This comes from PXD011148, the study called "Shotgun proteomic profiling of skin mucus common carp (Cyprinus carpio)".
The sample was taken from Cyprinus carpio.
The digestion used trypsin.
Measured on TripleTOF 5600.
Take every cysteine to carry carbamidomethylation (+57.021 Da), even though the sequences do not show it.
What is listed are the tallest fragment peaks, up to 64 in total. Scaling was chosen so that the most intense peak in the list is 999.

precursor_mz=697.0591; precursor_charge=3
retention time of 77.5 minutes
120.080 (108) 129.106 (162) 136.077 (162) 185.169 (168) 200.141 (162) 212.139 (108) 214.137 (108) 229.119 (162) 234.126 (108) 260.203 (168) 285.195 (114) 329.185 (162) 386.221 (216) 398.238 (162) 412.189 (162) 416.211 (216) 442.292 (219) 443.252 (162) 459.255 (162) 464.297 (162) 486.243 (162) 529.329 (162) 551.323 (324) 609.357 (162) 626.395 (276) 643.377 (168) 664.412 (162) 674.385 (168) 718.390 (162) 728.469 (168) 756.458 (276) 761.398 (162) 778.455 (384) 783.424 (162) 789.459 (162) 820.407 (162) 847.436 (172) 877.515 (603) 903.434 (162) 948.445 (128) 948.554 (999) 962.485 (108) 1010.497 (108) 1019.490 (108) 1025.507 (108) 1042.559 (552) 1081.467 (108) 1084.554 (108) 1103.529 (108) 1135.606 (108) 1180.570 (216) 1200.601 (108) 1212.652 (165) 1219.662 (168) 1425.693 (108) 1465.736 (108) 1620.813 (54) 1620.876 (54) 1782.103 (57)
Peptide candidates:
1) KVSTLNINGDVAVNLSGFLK 99%
Modified residues: none | Elemental formula: C93H157N25O29 | Calculated mass: 2088.1579 Da | Precursor error: -1.2 ppm | Share of listed intensity explained: 45% | Bond coverage: 10 of 19 | Protein: Uncharacterized protein lgals4 isoform X3 (lgals4, A0A9R0BDJ3) | Species: Cyprinus carpio | Neutral mass: 2088.155 Da
Peak identities: y5 at 551.32, y6 at 664.41, y7 at 778.46, y8 at 877.52, y9 at 948.55, y12 at 1219.66, b5 at 529.33, b6 at 643.38, b7 at 756.46, b10 at 1042.56, b12 at 1212.65, b4-H2O at 398.24, b10-NH3 at 1025.51, a7 at 728.47, int TLN at 329.19, int STLN at 416.21, Imm-F at 120.08